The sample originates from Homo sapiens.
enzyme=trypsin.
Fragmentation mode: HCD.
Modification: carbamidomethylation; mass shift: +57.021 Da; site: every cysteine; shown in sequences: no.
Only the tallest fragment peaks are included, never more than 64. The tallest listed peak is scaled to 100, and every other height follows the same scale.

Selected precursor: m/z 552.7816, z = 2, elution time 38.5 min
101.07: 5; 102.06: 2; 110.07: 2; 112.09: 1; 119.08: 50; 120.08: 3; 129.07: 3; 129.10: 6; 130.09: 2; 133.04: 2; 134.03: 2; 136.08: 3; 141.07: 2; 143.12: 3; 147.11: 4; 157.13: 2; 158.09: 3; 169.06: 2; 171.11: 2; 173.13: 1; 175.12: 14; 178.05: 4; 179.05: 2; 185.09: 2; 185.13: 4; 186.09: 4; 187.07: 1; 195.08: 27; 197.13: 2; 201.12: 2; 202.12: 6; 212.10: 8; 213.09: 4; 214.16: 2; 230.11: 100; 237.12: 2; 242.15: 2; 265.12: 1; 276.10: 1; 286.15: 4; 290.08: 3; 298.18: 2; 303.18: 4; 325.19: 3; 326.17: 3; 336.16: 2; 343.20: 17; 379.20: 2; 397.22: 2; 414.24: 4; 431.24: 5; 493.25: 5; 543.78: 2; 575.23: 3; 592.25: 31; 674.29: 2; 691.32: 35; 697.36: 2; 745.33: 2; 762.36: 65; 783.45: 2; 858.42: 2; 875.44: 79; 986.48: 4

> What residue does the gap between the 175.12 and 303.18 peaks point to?
The gap equals 128.06 and corresponds to glutamine (Q), which has a residue mass of 128.06.

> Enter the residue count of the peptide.
It has 9 residues.

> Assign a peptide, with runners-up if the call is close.
TQLAVCQ(deam)QR (confidence 0.98)

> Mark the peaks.
175.12	y1
303.18	y2
592.25	y4
691.32	y5
762.36	y6
875.44	y7
230.11	b2
343.20	b3
158.09	y1-NH3
286.15	y2-NH3
575.23	y4-NH3
674.29	y5-NH3
745.33	y6-NH3
858.42	y7-NH3
986.48	y8-NH3
212.10	b2-H2O
213.09	b2-NH3
325.19	b3-H2O
326.17	b3-NH3
202.12	a2
543.78	precursor-H2O^2+
143.12	internal AV-CO
157.13	internal LA-CO
171.11	internal AV
185.13	internal LA
214.16	internal QL-CO
242.15	internal QL
290.08	internal CQ(deam)
101.07	immonium Q
112.09	immonium R-NH3
133.04	immonium C(cam)

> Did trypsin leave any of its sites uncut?
No missed sites.